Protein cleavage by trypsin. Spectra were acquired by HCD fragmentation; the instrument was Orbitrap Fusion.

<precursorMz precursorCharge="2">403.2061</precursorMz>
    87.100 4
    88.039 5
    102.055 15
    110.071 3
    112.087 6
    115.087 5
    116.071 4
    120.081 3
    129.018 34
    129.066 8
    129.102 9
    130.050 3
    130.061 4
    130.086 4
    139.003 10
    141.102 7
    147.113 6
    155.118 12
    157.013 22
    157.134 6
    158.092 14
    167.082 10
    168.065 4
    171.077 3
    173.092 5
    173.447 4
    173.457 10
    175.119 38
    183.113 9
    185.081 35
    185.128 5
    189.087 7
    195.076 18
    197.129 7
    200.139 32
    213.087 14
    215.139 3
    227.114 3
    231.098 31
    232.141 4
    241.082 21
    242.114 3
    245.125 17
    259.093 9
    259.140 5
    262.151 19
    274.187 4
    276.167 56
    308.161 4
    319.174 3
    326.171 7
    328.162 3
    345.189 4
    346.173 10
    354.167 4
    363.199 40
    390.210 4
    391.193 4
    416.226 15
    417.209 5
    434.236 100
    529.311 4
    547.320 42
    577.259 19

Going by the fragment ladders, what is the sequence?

At charge 2+, a precursor m/z of 403.2061 gives a neutral mass of 804.398 Da.

The y-ion series, read from the C-terminus, with a start of 19.018 (water plus a proton):
y1 175.119: +156.101 = R
y2 262.151: +87.032 = S
y3 363.199: +101.048 = T
y4 434.236: +71.037 = A
y5 547.320: +113.084 = L/I
How far from the last y ion to MH+? 258.08 = a mass that would fit E + E

Putting the steps together: (258.08 Da)LATSR. This is not a full sequence. Each L may be isoleucine.

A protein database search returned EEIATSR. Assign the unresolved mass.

The gap of 258.08 is EE, calculated 258.085.
Total: 804.398 Da calculated, 804.398 Da from the precursor.

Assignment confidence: 99%
Explained peaks:
102.06	a1
112.09	imm(R-NH3)
157.13	internal IA-CO
158.09	y1-NH3
171.08	internal TS-H2O
173.09	internal AT
175.12	y1
185.13	internal IA
189.09	internal TS
231.10	a2
241.08	b2-H2O
245.13	y2-NH3
259.09	b2
262.15	y2
345.19	y3-H2O
346.17	y3-NH3
354.17	b3-H2O
363.20	y3
416.23	y4-H2O
417.21	y4-NH3
434.24	y4
529.31	y5-H2O
547.32	y5